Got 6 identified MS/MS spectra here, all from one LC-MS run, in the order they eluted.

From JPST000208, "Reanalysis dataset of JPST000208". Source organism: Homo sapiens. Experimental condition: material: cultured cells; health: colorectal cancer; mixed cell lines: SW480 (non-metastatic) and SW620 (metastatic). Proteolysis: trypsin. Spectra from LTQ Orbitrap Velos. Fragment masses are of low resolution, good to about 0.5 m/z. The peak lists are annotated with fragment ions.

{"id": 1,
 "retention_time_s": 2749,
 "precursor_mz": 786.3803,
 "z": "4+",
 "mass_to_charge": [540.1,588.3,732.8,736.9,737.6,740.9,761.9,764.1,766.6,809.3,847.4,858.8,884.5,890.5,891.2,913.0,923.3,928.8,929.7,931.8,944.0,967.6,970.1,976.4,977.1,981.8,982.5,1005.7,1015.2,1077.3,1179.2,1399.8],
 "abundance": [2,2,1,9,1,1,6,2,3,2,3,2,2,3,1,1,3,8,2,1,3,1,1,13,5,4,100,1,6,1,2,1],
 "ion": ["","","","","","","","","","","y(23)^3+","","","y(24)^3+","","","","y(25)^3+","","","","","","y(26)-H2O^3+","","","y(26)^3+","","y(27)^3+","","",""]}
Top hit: VVC[+57.0215]DENGSKGYAFVHFETQEAADKAIEK
Est. probability: 90%
Molecular formula: C137H208N36O47S
Bond coverage: 5 of 27
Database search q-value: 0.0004

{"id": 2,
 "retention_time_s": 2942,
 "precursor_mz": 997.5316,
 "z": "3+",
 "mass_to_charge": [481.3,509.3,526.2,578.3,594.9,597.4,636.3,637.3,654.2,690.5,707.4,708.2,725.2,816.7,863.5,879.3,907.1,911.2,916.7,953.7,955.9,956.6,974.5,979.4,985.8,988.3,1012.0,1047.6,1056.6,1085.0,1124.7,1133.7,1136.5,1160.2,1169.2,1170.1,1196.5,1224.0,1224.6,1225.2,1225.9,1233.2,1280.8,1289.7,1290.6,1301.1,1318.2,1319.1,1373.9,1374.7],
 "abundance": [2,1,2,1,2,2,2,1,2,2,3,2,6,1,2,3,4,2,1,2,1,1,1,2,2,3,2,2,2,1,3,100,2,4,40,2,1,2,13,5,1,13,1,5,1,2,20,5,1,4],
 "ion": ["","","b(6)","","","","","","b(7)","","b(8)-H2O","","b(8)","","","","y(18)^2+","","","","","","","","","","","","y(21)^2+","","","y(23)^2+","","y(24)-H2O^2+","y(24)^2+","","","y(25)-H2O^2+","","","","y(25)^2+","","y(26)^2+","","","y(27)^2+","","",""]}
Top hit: GGQIGLQAPGLSVSGPQGHLESGSGKVTFPK
Est. probability: 90%
Molecular formula: C131H212N38O42
Bond coverage: 7 of 30
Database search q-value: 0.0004

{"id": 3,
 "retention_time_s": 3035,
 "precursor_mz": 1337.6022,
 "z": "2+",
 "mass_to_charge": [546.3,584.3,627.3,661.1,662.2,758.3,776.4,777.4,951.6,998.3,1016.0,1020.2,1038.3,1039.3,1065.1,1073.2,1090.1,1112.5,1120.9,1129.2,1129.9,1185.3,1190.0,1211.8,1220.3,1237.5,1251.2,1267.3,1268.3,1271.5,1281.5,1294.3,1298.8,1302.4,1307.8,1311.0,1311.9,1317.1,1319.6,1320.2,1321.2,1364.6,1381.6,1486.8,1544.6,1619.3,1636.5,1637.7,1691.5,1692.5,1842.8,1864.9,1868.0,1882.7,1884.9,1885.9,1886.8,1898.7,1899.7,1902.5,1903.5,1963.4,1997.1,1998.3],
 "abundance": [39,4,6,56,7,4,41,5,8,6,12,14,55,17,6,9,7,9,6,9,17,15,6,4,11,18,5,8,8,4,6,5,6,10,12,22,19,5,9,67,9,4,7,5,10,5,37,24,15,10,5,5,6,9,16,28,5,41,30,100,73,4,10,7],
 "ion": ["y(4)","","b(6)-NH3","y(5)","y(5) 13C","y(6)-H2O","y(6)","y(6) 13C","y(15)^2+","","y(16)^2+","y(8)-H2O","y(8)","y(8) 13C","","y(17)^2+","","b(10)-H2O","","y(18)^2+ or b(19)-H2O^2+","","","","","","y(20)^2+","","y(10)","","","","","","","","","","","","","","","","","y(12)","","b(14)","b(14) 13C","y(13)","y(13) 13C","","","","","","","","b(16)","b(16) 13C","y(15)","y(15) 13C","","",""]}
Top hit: SLSEINKPNFYNNDFDDDFSHR
Est. probability: 99%
Molecular formula: C117H164N32O41
Bond coverage: 11 of 21
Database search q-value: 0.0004

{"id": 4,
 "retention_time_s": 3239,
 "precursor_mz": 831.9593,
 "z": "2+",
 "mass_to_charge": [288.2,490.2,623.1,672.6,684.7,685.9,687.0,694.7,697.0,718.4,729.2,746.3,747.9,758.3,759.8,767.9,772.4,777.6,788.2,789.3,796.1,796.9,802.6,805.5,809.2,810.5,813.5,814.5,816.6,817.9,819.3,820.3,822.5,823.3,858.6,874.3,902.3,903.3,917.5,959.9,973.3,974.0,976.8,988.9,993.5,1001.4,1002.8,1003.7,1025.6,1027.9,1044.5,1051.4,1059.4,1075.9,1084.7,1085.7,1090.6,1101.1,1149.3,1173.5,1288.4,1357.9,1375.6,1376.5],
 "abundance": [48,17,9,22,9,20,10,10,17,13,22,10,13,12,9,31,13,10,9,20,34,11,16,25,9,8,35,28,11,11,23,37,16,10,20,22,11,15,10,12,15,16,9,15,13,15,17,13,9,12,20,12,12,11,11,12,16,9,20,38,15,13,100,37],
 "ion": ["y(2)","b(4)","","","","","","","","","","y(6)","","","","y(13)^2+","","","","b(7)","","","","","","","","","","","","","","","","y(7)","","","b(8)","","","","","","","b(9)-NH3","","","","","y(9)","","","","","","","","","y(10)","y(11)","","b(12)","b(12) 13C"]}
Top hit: KFVDEGIKTLEDLR
Est. probability: 99%
Molecular formula: C74H123N19O24
Bond coverage: 7 of 13
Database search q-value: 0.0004

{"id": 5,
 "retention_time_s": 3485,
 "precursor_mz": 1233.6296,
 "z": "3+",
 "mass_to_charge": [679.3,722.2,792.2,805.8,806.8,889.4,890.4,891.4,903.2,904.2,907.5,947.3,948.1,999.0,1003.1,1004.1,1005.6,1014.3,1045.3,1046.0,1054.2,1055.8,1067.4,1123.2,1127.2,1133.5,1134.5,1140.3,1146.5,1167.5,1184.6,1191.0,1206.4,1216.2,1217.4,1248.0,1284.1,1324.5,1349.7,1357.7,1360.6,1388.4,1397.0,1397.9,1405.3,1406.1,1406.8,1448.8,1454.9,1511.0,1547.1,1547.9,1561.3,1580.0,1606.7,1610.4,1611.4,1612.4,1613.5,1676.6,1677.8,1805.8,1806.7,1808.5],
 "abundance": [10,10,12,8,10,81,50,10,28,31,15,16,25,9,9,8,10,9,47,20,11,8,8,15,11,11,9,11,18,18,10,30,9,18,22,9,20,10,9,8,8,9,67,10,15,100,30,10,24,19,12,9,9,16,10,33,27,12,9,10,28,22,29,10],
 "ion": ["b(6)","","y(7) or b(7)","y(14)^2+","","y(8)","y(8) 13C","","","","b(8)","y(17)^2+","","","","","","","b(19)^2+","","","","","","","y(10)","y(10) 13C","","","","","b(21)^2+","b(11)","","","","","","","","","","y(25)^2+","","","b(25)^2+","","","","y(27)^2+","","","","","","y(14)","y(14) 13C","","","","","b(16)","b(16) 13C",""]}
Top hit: TVEIVHIDIADRSQVEPADYKADEDPALFQSVK
Est. probability: 90%
Molecular formula: C163H256N42O56
Bond coverage: 8 of 32
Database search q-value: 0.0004

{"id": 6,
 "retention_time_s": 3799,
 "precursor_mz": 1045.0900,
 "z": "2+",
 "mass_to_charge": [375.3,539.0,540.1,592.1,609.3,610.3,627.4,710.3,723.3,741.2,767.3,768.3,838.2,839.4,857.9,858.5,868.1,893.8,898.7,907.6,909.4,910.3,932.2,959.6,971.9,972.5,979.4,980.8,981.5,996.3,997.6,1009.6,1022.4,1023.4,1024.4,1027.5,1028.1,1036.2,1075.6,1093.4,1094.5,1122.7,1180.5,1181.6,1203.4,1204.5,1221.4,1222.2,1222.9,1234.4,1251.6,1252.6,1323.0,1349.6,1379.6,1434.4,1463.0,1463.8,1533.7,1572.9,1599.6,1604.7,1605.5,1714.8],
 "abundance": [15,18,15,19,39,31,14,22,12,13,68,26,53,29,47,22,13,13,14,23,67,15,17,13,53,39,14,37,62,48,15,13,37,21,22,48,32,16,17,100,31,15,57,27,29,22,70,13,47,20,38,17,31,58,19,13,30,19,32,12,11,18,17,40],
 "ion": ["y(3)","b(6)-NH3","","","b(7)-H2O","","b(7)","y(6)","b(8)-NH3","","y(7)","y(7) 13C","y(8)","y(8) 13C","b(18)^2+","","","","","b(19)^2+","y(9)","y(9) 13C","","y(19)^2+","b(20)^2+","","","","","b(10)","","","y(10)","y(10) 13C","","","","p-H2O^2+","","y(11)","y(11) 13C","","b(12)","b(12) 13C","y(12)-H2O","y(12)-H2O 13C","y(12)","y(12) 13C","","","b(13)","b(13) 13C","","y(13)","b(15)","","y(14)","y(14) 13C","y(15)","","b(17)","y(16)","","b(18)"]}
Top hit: NGLSLAALKKALAAGGYDVEK
Est. probability: 99%
Molecular formula: C93H157N25O29
Bond coverage: 16 of 20
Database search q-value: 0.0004